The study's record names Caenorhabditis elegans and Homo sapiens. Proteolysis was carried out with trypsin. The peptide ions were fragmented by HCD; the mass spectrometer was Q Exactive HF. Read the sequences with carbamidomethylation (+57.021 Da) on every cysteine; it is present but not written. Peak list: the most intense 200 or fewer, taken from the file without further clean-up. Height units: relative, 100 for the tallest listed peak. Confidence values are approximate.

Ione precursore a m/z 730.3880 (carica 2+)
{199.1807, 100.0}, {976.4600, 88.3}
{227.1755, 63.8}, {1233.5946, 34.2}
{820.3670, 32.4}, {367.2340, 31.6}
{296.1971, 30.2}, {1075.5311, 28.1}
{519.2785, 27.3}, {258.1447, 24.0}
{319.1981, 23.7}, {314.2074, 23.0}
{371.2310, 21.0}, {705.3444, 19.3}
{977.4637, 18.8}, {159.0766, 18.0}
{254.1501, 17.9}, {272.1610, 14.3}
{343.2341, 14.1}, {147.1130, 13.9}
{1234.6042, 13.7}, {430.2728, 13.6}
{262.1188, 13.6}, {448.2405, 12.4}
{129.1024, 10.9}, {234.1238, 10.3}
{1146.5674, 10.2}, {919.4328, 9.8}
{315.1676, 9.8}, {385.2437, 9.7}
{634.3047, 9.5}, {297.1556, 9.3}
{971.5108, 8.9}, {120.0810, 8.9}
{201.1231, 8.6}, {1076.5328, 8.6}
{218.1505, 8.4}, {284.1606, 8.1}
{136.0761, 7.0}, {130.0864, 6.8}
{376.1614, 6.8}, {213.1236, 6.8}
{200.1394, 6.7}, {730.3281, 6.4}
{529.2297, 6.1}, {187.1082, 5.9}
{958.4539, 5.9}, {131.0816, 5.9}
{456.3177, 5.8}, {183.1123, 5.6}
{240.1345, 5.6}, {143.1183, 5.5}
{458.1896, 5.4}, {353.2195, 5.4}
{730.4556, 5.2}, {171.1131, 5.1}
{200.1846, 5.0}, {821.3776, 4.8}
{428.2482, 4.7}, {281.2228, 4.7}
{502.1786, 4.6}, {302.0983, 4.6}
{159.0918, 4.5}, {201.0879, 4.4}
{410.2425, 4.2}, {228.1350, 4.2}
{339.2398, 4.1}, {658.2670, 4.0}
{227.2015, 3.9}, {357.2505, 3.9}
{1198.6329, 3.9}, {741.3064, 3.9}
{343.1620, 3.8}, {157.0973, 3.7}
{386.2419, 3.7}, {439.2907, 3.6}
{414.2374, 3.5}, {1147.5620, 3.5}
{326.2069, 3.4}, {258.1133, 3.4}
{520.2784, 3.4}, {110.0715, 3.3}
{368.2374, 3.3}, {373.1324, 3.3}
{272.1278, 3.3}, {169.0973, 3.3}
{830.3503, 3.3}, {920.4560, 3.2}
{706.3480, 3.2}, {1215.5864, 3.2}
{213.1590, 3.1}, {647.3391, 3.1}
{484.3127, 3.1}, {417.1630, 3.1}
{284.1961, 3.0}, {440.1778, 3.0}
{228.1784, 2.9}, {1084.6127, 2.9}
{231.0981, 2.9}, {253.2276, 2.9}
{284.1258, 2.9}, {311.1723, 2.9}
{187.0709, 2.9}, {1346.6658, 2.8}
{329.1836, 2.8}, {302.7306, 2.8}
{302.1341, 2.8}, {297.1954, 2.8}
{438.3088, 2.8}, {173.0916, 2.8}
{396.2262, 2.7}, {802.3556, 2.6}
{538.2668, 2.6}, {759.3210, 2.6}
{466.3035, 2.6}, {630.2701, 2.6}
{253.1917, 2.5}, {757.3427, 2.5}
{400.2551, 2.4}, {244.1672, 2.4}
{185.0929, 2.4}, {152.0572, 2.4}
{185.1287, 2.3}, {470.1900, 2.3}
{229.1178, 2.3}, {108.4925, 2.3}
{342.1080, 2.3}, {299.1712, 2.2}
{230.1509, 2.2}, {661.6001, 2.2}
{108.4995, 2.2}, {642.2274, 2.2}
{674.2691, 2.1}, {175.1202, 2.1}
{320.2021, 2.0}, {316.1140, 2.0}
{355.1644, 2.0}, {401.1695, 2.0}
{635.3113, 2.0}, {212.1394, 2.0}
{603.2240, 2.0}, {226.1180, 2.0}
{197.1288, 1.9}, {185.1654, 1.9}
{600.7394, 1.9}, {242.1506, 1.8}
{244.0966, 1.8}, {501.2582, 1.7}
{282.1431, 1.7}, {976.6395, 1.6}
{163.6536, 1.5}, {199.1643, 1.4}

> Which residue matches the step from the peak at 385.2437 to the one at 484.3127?
Subtraction gives 99.0690, which matches the residue mass of valine (V) (99.0684).

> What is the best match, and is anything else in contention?
ILSAVGVDADAETAK
Estimated probability: 0.99

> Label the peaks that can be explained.
199.1807 (a2+), 976.4600 (y10+), 227.1755 (b2+), 1233.5946 (y13+), 820.3670 (y8+), 367.2340 (b4-H2O+), 296.1971 (b3-H2O+), 1075.5311 (y11+), 519.2785 (y5+), 258.1447 (internal SAV), 319.1981 (y3+), 314.2074 (b3+), 371.2310 (internal LSAV), 705.3444 (y7+), 977.4637 (y10+ iso1), 159.0766 (internal SA), 254.1501 (internal LSA-H2O), 272.1610 (internal LSA), 147.1130 (y1+), 1234.6042 (y13+ iso1), 448.2405 (y4+), 129.1024 (y1-H2O+), 1146.5674 (y12+), 919.4328 (y9+), 315.1676 (internal SAVG), 385.2437 (b4+), 634.3047 (y6+), 201.1231 (y2-NH3+), 1076.5328 (y11+ iso1), 218.1505 (y2+), 130.0864 (y1-NH3+), 200.1394 (y2-H2O+), 958.4539 (y10-H2O+), 131.0816 (internal SA-CO), 456.3177 (a5+), 240.1345 (internal SAV-H2O), 143.1183 (internal AV-CO), 171.1131 (internal AV), 200.1846 (a2+ iso1), 821.3776 (y8+ iso1), 302.0983 (internal DAD), 201.0879 (internal AE), 228.1350 (internal AVG), 357.2505 (a4+), 343.1620 (internal GVDA), 157.0973 (internal VG), 1147.5620 (y12+ iso1), 520.2784 (y5+ iso1), 368.2374 (b4-H2O+ iso1), 373.1324 (internal DADA), 706.3480 (y7+ iso1), 1215.5864 (y13-H2O+), 484.3127 (b5+), 417.1630 (internal DAET), 228.1784 (b2+ iso1), 231.0981 (internal ET), 284.1258 (internal AET-H2O), 187.0709 (internal DA), 302.1341 (internal AET), 173.0916 (internal TA), 802.3556 (y8-H2O+), 538.2668 (y11++), 466.3035 (b5-H2O+), 320.2021 (y3+ iso1), 316.1140 (internal DAE), 401.1695 (internal VDAD), 635.3113 (y6+ iso1)

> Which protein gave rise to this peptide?
Large ribosomal subunit protein P2 (rplp-2.2, Q9U1X9, Caenorhabditis elegans), residues 26 to 40.

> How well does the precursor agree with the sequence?
The calculated m/z is 730.3856, so the error is +3.3 ppm.